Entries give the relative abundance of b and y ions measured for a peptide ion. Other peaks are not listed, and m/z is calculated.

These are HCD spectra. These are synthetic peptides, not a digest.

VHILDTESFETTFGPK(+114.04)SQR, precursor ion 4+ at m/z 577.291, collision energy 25
175.119 = 11 <y1>, 237.135 = 12 <b2>, 350.219 = 16 <b3>, 365.204 = 24 <y5 2+>,
390.210 = 21 <y3>, 393.714 = 22 <y6 2+>, 404.714 = 9 <b7 2+>, 448.230 = 7 <b8 2+>,
463.303 = 10 <b4>, 467.249 = 30 <y7 2+>, 471.237 = 12 <y11 3+>, 500.248 = 7 <y12 3+>,
517.773 = 14 <y8 2+>, 568.296 = 56 <y9 2+>, 578.330 = 100 <b5>, 586.285 = 5 <b10 2+>,
632.347 = 7 <y4>, 632.818 = 55 <y10 2+>, 679.377 = 40 <b6>, 706.352 = 29 <y11 2+>,
729.400 = 26 <y5>, 749.868 = 56 <y12 2+>, 786.422 = 58 <y6>, 808.420 = 42 <b7>,
814.389 = 7 <y13 2+>, 895.452 = 17 <b8>, 933.490 = 19 <y7>, 1034.538 = 8 <y8>,
1135.585 = 8 <y9>

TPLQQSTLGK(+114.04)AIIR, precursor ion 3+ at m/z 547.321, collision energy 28
175.119 = 19 <y1>, 199.108 = 13 <b2>, 288.203 = 25 <y2>, 312.192 = 7 <b3>,
357.735 = 28 <y5 2+>, 386.245 = 50 <y6 2+>, 401.287 = 33 <y3>, 440.250 = 12 <b4>,
442.787 = 21 <y7 2+>, 472.324 = 92 <y4>, 493.311 = 5 <y8 2+>, 536.827 = 4 <y9 2+>,
568.309 = 15 <b5>, 584.820 = 8 <b10 2+>, 600.857 = 7 <y10 2+>, 620.338 = 5 <b11 2+>,
655.341 = 13 <b6>, 664.886 = 11 <y11 2+>, 676.880 = 4 <b12 2+>, 714.462 = 22 <y5>,
721.428 = 18 <y12 2+>, 756.389 = 25 <b7>, 769.954 = 12 <y13 2+>, 771.484 = 100 <y6>,
869.473 = 12 <b8>, 884.568 = 22 <y7>, 926.494 = 5 <b9>, 985.615 = 5 <y8>,
1072.647 = 6 <y9>, 1200.706 = 3 <y10>

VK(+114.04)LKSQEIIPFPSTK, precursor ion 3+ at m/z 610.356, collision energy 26
248.160 = 1 <y2>, 338.687 = 19 <y6 2+>, 342.214 = 4 <b2>, 395.229 = 4 <y7 2+>,
399.745 = 2 <b6 2+>, 432.245 = 16 <y4>, 455.298 = 2 <b3>, 464.267 = 19 <b7 2+>,
520.809 = 53 <b8 2+>, 577.351 = 26 <b9 2+>, 579.314 = 4 <y5>, 583.393 = 1 <b4>,
625.877 = 1 <b10 2+>, 676.366 = 100 <y6>, 687.885 = 1 <y12 2+>, 699.411 = 5 <b11 2+>,
744.427 = 10 <y13 2+>, 789.451 = 16 <y7>, 798.483 = 2 <b6>, 865.496 = 3 <y14 2+>,
902.535 = 5 <y8>, 927.526 = 11 <b7>, 1031.577 = 2 <y9>, 1040.610 = 16 <b8>,
1153.694 = 7 <b9>

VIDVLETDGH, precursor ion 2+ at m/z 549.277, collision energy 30
156.077 = 14 <y1>, 213.098 = 16 <y2>, 213.160 = 41 <b2>, 328.125 = 11 <y3>,
328.187 = 59 <b3>, 427.255 = 13 <b4>, 429.173 = 25 <y4>, 499.743 = 3 <y9 2+>,
558.215 = 27 <y5>, 669.382 = 2 <b6>, 671.299 = 52 <y6>, 770.368 = 20 <y7>,
885.395 = 100 <y8>, 998.479 = 8 <y9>

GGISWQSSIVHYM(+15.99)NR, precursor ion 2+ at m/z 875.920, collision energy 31
175.119 = 27 <y1>, 228.134 = 27 <b3>, 289.162 = 7 <y2>, 315.166 = 33 <b4>,
436.197 = 13 <y3>, 599.261 = 40 <y4>, 625.801 = 13 <y10 2+>, 716.336 = 7 <b7>,
718.841 = 47 <y11 2+>, 736.320 = 100 <y5>, 762.357 = 67 <y12 2+>, 818.899 = 13 <y13 2+>,
835.388 = 80 <y6>, 948.472 = 13 <y7>, 1035.504 = 40 <y8>, 1122.536 = 100 <y9>,
1152.580 = 33 <b11>, 1250.595 = 53 <y10>, 1436.674 = 13 <y11>, 1523.706 = 7 <y12>

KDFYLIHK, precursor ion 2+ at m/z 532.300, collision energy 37
147.113 = 30 <y1>, 244.129 = 19 <b2>, 284.172 = 100 <y2>, 391.198 = 9 <b3>,
397.256 = 21 <y3>, 468.253 = 3 <y7 2+>, 510.340 = 12 <y4>, 554.261 = 6 <b4>,
667.345 = 16 <b5>, 673.403 = 15 <y5>, 780.429 = 13 <b6>, 820.472 = 18 <y6>,
917.488 = 6 <b7>, 935.499 = 26 <y7>

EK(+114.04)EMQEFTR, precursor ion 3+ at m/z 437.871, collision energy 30
175.119 = 28 <y1>, 212.121 = 3 <y3 2+>, 276.167 = 38 <y2>, 372.188 = 13 <b2>,
423.235 = 100 <y3>, 501.230 = 21 <b3>, 552.278 = 95 <y4>, 632.271 = 7 <b4>,
680.336 = 23 <y5>, 760.329 = 2 <b5>, 811.377 = 2 <y6>, 889.372 = 1 <b6>,
940.419 = 1 <y7>

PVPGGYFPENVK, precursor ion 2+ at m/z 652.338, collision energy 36
147.113 = 10 <y1>, 197.128 = 20 <b2>, 246.181 = 5 <y2>, 360.224 = 15 <y3>,
489.267 = 4 <y4>, 554.277 = 20 <y10 2+>, 586.320 = 100 <y5>, 733.388 = 28 <y6>,
896.451 = 6 <y7>, 953.473 = 16 <y8>, 1010.494 = 48 <y9>, 1107.547 = 28 <y10>

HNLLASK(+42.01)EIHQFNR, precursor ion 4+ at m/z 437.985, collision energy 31
175.119 = 11 <y1>, 252.109 = 64 <b2>, 289.162 = 8 <y2>, 351.178 = 23 <y5 2+>,
365.193 = 100 <b3>, 400.876 = 2 <y9 3+>, 407.720 = 9 <y6 2+>, 436.230 = 22 <y3>,
472.241 = 3 <y7 2+>, 478.277 = 36 <b4>, 549.314 = 10 <b5>, 557.294 = 23 <y8 2+>,
564.289 = 36 <y4>, 600.810 = 38 <y9 2+>, 636.328 = 24 <y10 2+>, 701.348 = 51 <y5>,
814.432 = 25 <y6>, 943.474 = 27 <y7>

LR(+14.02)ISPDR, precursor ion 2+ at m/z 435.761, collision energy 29
175.119 = 100 <y1>, 284.208 = 5 <b2>, 291.192 = 1 <b5 2+>, 379.219 = 4 <y6 2+>,
387.199 = 6 <y3>, 397.292 = 3 <b3>, 474.231 = 20 <y4>, 484.324 = 21 <b4>,
587.315 = 48 <y5>, 696.404 = 88 <b6>

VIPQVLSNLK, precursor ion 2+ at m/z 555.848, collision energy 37
147.113 = 35 <y1>, 213.160 = 25 <b2>, 260.197 = 14 <y2>, 374.240 = 15 <y3>,
438.271 = 17 <b4>, 449.771 = 81 <y8 2+>, 461.272 = 43 <y4>, 574.356 = 54 <y5>,
673.424 = 100 <y6>, 801.483 = 49 <y7>, 898.536 = 85 <y8>

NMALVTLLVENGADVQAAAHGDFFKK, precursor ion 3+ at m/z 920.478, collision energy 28
147.113 = 9 <y1>, 246.091 = 69 <b2>, 275.208 = 6 <y2>, 317.128 = 100 <b3>,
430.212 = 49 <b4>, 529.280 = 17 <b5>, 569.345 = 14 <y4>, 630.328 = 14 <b6>,
684.372 = 3 <y5>, 717.362 = 6 <y13 2+>, 741.393 = 23 <y6>, 743.412 = 6 <b7>,
752.881 = 6 <y14 2+>, 781.392 = 11 <y15 2+>, 838.413 = 31 <y16 2+>, 878.452 = 20 <y7>,
902.934 = 40 <y17 2+>, 949.489 = 14 <y8>, 952.469 = 46 <y18 2+>, 1009.010 = 57 <y19 2+>,
1010.020 = 17 <b20 2+>, 1020.526 = 17 <y9>, 1038.531 = 9 <b21 2+>, 1065.553 = 34 <y20 2+>,
1091.563 = 20 <y10>, 1116.076 = 69 <y21 2+>, 1165.611 = 49 <y22 2+>, 1219.622 = 11 <y11>,
1222.153 = 17 <y23 2+>, 1257.671 = 14 <y24 2+>, 1318.690 = 14 <y12>, 1433.717 = 9 <y13>,
1561.776 = 9 <y15>, 1675.819 = 9 <y16>, 1804.861 = 9 <y17>